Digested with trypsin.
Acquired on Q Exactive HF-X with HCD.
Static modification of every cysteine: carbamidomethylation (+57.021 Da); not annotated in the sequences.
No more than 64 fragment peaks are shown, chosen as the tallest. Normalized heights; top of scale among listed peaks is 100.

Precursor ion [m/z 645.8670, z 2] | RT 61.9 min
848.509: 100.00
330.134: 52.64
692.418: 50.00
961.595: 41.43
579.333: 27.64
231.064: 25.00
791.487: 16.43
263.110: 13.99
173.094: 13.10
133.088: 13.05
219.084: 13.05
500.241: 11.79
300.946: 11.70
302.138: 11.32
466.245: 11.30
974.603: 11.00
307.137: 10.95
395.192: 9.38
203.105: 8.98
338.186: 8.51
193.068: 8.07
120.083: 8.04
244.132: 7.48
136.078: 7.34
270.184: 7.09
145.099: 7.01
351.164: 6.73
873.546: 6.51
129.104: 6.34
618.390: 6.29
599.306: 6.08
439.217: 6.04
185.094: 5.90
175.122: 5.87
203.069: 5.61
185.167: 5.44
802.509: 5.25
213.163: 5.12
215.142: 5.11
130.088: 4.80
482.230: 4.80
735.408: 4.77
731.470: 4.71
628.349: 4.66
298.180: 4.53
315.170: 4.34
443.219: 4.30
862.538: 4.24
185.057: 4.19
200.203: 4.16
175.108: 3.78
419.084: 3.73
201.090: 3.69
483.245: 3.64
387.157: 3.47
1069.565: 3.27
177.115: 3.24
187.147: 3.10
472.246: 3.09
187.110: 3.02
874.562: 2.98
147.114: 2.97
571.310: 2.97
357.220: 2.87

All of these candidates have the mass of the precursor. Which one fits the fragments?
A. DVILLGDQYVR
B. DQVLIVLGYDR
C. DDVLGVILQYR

Candidate C.

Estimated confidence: high, 99%
Assignments: y1 +R 175.122 | y2 +Y 338.186 | y3 +Q 466.245 | y4 +L 579.333 | y5 +I 692.418 | y6 +V 791.487 | y7 +G 848.509 | y8 +L 961.595 | b2 +DD 231.064 | b3 +V 330.134 | b4 +L 443.219 | b5 +G 500.241 | b6 +V 599.306 | b5-H2O 482.230 | a2 203.069 | a3 302.138 | a5 472.246 | int(VL-CO) 185.167 | int(VL) 213.163 | int(VLG) 270.184 | imm Y 136.078
Further peaks fit a co-eluting peptide: TTLTAAIATVLSK, 2+, precursor 645.40. Ions: y1 147.114 | b2 203.105 | y6 618.390 | y7 731.470 | y8 802.509 | y9 873.546 | y10 974.603